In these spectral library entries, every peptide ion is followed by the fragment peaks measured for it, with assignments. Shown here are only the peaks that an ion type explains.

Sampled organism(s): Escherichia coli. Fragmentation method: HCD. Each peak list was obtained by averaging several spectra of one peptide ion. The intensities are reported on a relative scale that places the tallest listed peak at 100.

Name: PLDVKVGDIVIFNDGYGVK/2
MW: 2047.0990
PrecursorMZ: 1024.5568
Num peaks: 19
147.113 16 y1
246.180 4 y2
272.124 100 VGD internal
278.114 7 GYG internal
286.139 23 GDI internal
287.099 4 NDG internal
298.175 4 a3
303.202 18 y3
326.170 12 b3
456.282 13 LDVK internal
466.265 11 y4
523.288 34 y5
638.316 9 y6
639.312 4 y6 iso1
752.353 23 y7
899.426 53 y8
1012.508 60 y9
1111.577 33 y10
1495.776 25 y14
Probability: 99%

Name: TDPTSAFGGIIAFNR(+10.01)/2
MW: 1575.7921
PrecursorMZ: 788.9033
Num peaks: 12
120.081 100 imm F
185.127 68 y1
228.133 25 GGI internal
286.138 13 a3
299.170 15 y2
357.175 10 PTSA internal
517.274 16 y4
630.358 14 y5
857.485 44 y8
1004.553 33 y9
1075.590 16 y10
1162.624 22 y11
Probability: 99%

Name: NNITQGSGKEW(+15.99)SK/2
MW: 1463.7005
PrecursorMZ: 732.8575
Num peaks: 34
129.102 9 y1-H2O
130.086 5 y1-NH3
147.112 6 y1
201.098 4 a2
212.067 16 b2-NH3
229.093 100 b2
234.145 11 y2
314.181 4 a3
325.150 9 b3-NH3
342.178 36 b3
418.208 20 y3-H2O
425.215 4 b4-H2O
426.199 9 b4-NH3
436.218 7 y3
443.223 10 b4
562.272 11 y10 2+
565.256 7 y4
618.813 7 y11 2+
675.835 8 y12 2+
676.326 8 y5-NH3
715.329 11 b7
723.848 13 prec-H2O 2+
724.347 25 prec-NH3 2+
750.368 7 y6
837.409 7 y7
876.414 5 y8-H2O
894.431 32 y8
1004.478 6 y9-H2O
1005.465 19 y9-NH3
1022.485 9 y9
1023.482 11 y9 iso1
1029.489 10 b10
1105.517 9 y10-H2O
1123.538 55 y10
Probability: 99%